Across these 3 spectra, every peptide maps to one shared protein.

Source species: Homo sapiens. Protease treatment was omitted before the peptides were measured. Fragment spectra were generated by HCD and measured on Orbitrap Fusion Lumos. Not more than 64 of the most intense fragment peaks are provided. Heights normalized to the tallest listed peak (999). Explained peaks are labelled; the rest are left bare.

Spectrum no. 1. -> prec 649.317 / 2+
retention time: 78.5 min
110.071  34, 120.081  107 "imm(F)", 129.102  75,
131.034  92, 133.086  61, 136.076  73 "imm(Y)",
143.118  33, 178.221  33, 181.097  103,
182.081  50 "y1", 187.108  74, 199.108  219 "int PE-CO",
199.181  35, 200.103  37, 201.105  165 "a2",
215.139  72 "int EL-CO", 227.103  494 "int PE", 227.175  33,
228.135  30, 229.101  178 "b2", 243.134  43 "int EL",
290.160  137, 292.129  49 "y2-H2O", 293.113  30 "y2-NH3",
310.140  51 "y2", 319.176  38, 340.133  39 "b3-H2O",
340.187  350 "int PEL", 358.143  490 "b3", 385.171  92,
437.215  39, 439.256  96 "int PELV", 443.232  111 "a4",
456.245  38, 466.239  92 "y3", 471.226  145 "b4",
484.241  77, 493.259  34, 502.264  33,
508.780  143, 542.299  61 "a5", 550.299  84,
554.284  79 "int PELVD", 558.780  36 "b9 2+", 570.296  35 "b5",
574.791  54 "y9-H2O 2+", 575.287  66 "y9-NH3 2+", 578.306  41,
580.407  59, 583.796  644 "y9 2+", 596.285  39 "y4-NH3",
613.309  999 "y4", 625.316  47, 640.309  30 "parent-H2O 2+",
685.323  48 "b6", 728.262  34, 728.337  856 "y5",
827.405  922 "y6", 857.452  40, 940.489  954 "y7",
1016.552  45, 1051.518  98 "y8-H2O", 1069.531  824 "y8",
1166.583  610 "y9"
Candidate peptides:
#1 MPELVDFRQY (0.99)

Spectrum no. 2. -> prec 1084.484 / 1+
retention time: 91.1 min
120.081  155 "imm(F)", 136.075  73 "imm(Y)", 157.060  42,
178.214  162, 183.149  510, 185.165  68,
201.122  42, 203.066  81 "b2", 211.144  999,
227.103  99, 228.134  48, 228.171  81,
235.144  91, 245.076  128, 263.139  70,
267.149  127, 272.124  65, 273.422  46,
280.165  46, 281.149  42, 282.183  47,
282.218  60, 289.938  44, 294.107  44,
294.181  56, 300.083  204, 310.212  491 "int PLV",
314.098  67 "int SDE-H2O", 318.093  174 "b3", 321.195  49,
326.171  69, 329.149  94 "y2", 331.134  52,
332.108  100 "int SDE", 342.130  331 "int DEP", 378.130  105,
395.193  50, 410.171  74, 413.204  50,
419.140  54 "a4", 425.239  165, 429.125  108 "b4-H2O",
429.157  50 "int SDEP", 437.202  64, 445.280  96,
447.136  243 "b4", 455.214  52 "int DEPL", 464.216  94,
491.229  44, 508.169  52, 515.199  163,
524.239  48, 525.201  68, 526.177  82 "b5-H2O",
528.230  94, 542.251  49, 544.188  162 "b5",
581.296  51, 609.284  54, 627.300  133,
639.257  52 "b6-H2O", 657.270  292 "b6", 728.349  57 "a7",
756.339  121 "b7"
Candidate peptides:
#1 DSDEPLVYF (0.99)

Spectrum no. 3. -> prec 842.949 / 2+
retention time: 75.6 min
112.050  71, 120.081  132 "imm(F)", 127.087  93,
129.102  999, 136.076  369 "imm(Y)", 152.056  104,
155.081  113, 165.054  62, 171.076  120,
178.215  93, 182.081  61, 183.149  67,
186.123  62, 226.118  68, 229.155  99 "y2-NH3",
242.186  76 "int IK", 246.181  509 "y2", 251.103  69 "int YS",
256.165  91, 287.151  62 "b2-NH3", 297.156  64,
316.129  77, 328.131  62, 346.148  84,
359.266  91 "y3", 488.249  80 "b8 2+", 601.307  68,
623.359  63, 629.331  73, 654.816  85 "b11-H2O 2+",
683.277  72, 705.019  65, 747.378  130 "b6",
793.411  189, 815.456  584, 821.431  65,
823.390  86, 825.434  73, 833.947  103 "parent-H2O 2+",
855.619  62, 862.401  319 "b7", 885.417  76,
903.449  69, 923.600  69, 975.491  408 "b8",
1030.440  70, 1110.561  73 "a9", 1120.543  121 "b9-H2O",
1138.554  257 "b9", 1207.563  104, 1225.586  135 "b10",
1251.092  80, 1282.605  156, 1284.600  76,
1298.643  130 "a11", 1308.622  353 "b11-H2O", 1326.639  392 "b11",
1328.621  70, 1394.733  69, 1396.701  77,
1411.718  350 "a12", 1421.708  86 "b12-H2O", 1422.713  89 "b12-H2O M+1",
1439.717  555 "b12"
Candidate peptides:
#1 FRSQIDDLYSTIKV (0.99)

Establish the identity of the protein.
Long-chain-fatty-acid--CoA ligase 1 (ACSL1, P33121).

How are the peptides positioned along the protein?
MPELVDFRQY (12-21), DSDEPLVYF (77-85), FRSQIDDLYSTIKV (685-698).

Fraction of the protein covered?
Coverage 5% (33/698 residues).